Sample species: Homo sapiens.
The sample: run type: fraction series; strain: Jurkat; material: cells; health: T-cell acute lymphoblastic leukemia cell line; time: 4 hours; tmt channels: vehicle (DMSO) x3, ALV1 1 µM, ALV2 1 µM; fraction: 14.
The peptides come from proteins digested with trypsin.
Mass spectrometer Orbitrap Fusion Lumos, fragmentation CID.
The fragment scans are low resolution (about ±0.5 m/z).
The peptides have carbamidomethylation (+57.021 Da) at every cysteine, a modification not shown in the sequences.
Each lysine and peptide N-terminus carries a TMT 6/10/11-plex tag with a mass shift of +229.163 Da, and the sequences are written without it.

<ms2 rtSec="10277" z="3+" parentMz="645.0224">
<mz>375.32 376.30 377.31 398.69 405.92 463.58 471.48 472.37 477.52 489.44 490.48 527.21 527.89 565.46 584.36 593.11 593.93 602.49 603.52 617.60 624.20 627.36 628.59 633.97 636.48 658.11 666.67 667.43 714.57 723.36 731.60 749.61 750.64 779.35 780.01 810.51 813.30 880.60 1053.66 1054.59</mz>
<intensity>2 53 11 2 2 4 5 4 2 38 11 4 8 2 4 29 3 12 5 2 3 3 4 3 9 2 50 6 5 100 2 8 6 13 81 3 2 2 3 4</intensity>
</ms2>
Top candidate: GTTSYADQMFLLK
Probability correct: 99%
Calculated mass: 1932.0432 Da
Explained intensity: 48%
Bonds covered: 6 of 12
Neutral mass: 1932.045 Da
Fragment annotation:
mz,ion
376.30,y1
489.44,y2
602.49,y3
749.61,y4
375.32,y4^2
880.60,y5
810.51,b6
405.92,b6^2
1053.66,b8
593.11,b9^2
666.67,b10^2
779.35,b12^2
731.60,y4-H2O
377.31,y1 isotope
490.48,y2 isotope
603.52,y3 isotope